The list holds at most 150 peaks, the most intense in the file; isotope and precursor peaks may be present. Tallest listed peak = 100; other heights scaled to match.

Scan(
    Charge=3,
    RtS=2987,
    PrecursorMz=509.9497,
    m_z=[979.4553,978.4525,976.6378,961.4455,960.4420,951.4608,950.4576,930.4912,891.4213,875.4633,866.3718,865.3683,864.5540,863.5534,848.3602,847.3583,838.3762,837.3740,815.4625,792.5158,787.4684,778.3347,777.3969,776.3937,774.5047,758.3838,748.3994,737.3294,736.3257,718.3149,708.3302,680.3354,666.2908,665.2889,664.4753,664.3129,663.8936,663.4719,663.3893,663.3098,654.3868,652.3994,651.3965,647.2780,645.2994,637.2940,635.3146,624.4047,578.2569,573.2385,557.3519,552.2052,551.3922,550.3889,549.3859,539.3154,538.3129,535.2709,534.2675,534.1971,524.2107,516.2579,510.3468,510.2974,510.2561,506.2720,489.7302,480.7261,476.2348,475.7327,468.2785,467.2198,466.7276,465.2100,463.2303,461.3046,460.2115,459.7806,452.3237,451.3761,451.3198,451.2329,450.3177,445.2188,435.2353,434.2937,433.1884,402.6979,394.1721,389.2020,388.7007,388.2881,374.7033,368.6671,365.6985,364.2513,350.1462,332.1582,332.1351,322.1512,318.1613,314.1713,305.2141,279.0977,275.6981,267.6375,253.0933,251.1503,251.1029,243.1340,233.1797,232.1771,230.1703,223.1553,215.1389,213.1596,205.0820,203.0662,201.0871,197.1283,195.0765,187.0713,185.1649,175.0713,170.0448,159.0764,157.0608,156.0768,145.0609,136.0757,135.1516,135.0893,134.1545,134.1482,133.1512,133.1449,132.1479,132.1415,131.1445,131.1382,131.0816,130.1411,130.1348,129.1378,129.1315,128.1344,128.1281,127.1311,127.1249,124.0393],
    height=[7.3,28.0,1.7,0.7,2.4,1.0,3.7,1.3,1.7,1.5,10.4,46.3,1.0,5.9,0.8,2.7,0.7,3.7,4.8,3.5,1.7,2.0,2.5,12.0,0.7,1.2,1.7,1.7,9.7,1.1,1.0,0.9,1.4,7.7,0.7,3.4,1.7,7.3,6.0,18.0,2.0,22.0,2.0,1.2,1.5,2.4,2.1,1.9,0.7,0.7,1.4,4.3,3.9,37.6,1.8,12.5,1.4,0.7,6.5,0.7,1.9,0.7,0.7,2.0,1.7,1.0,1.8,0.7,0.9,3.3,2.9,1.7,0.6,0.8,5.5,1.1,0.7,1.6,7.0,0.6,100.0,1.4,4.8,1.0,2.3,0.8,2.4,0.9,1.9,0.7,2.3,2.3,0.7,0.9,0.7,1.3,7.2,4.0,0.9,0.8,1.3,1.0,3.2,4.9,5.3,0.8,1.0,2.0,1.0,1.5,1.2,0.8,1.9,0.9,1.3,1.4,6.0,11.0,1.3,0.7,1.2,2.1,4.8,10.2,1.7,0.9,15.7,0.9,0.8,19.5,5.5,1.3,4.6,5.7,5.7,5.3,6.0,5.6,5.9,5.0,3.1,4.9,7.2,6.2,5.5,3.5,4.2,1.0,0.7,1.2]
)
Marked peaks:
| m/z | ion |
|---|---|
| 451.3198 | y1 |
| 865.3683 | b8 |
| 550.3889 | y2 |
| 978.4525 | b9 |
| 663.3098 | internal-PDHLAE |
| 203.0662 | b2 |
| 866.3718 | b8 iso1 |
| 175.0713 | a2 |
| 736.3257 | b7 |
| 665.2889 | b6 |
| 663.4719 | y3 |
| 979.4553 | b9 iso1 |
| 350.1462 | internal-PDH |
| 130.1348 | reporter ion |
| 452.3237 | y1 iso1 |
| 534.2675 | internal-PDHLA |
| 129.1378 | reporter ion |
| 663.3893 | y9^2 |
| 132.1479 | reporter ion |
| 131.1445 | reporter ion |
| 863.5534 | y5 |
| 133.1512 | reporter ion |
| 134.1482 | reporter ion |
| 132.1415 | reporter ion |
| 135.1516 | reporter ion |
| 463.2303 | internal-PDHL |
| 129.1315 | reporter ion |
| 133.1449 | reporter ion |
| 275.6981 | y2^2 |
| 131.1382 | reporter ion |
| 130.1411 | reporter ion |
| 185.1649 | internal-LV-28 |
| 134.1545 | reporter ion |
| 552.2052 | b5 |
| 128.1281 | reporter ion |
| 551.3922 | y2 iso1 |
| 950.4576 | a9 |
| 837.3740 | a8 |
| 792.5158 | y4 |
| 128.1344 | reporter ion |
| 305.2141 | intact tag |
| 847.3583 | b8-18 |
| 637.2940 | a6 |
| 433.1884 | b8^2 |
| 960.4420 | b9-18 |
| 251.1503 | internal-HL |
| 654.3868 | y9-18^2 |
| 524.2107 | a5 |
| 489.7302 | b9^2 |
| 976.6378 | y6 |
| 663.8936 | y9^2 iso1 |
| 737.3294 | b7 iso1 |
| 243.1340 | internal-EL |
| 451.2329 | internal-HLAE |
| 666.2908 | b6 iso1 |
| 213.1596 | internal-LV |
| 557.3519 | y7^2 |
| 201.0871 | internal-AE |
| 215.1389 | internal-EL-28 |
| 647.2780 | b6-18 |
| 718.3149 | b7-18 |
| 864.5540 | y5 iso1 |
| 127.1311 | reporter ion |
| 708.3302 | a7 |
| 253.0933 | internal-DH |
| 314.1713 | internal-LAE |
| 951.4608 | a9 iso1 |
| 223.1553 | internal-HL-28 |
| 368.6671 | b7^2 |
| 434.2937 | y1-17 |
| 848.3602 | b8-18 iso1 |
| 127.1249 | reporter ion |
| 534.1971 | b5-18 |
| 480.7261 | b9-18^2 |
| 664.4753 | y3 iso1 |
| 838.3762 | a8 iso1 |
| 535.2709 | internal-PDHLA iso1 |
| 774.5047 | y4-18 |
| 961.4455 | b9-18 iso1 |
Proposed peptides:
1. SDPDHLAELVK(+304.21) [secure, 99%]
Elemental formula: C61[13C]7H111N15[15N]2O22; Calculated monoisotopic mass: 1526.8265 Da; Precursor mass error: +0.5 ppm; Intensity explained: 72%; Source protein: Unconventional myosin-VI (Myo6, Q64331); Protein positions: 772-782; Protein's organism: Mus musculus; Measured neutral mass: 1526.827 Da; Order taken from the database: S1-D2, P3-D4

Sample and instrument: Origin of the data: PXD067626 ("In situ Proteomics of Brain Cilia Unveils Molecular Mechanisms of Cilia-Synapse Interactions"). The origin of the sample is Mus musculus. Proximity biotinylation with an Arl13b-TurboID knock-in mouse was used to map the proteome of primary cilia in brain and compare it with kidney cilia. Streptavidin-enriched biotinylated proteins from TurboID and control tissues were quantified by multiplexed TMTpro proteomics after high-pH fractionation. Recorded for this sample: extract: streptavidin-enriched biotinylated proteins; fraction: fraction 3. Proteins were proteolysed with trypsin. Tandem mass spectra were obtained by HCD.